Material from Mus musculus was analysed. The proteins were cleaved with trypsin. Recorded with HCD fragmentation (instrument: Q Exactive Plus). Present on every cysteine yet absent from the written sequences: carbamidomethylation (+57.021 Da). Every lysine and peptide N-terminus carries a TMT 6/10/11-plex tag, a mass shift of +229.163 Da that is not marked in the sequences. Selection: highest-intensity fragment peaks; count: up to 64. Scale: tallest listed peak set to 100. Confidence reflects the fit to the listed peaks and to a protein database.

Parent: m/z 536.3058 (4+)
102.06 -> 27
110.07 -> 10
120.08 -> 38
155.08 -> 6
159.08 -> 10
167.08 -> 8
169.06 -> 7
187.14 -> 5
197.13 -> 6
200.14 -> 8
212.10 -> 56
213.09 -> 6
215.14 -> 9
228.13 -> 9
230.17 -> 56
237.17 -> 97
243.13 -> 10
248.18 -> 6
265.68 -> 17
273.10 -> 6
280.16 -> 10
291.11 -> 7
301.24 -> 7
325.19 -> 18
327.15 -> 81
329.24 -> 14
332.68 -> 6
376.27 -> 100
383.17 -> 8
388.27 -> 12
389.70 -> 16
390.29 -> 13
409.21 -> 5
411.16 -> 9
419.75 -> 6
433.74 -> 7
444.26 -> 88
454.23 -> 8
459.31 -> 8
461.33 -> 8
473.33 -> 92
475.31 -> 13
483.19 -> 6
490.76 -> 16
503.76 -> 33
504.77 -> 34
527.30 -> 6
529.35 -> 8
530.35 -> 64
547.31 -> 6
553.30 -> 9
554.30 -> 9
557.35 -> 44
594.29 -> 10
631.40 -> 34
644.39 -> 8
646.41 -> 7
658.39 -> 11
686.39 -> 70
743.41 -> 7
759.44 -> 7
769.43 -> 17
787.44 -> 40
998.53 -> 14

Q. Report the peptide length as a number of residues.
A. A total of 16 residues.

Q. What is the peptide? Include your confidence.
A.
1) VDIETPNLEGTLTGPK	confident

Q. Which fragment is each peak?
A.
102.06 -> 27 immonium E
110.07 -> 10 ?
120.08 -> 38 ?
155.08 -> 6 int. GP
159.08 -> 10 int. GT
167.08 -> 8 ?
169.06 -> 7 ?
187.14 -> 5 int. TL-CO
197.13 -> 6 int. TL-H2O
200.14 -> 8 int. NL-CO
212.10 -> 56 int. PN
213.09 -> 6 ?
215.14 -> 9 int. TL
228.13 -> 9 int. NL
230.17 -> 56 intact tag
237.17 -> 97 y2++
243.13 -> 10 int. IE
248.18 -> 6 ?
265.68 -> 17 y3++
273.10 -> 6 ?
280.16 -> 10 ?
291.11 -> 7 ?
301.24 -> 7 a1+
325.19 -> 18 int. PNL
327.15 -> 81 ?
329.24 -> 14 b1+
332.68 -> 6 ?
376.27 -> 100 y1+
383.17 -> 8 ?
388.27 -> 12 ?
389.70 -> 16 ?
390.29 -> 13 ?
409.21 -> 5 ?
411.16 -> 9 ?
419.75 -> 6 ?
433.74 -> 7 ?
444.26 -> 88 b2+
454.23 -> 8 int. PNLE
459.31 -> 8 ?
461.33 -> 8 ?
473.33 -> 92 y2+
475.31 -> 13 ?
483.19 -> 6 ?
490.76 -> 16 ?
503.76 -> 33 ?
504.77 -> 34 ?
527.30 -> 6 ?
529.35 -> 8 a3+
530.35 -> 64 y3+
547.31 -> 6 ?
553.30 -> 9 ?
554.30 -> 9 ?
557.35 -> 44 b3+
594.29 -> 10 ?
631.40 -> 34 y4+
644.39 -> 8 ?
646.41 -> 7 ?
658.39 -> 11 a4+
686.39 -> 70 b4+
743.41 -> 7 ?
759.44 -> 7 a5+
769.43 -> 17 b5-H2O+
787.44 -> 40 b5+
998.53 -> 14 b7+

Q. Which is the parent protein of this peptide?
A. AHNAK nucleoprotein (Ahnak, E9Q616), residues 547 to 562.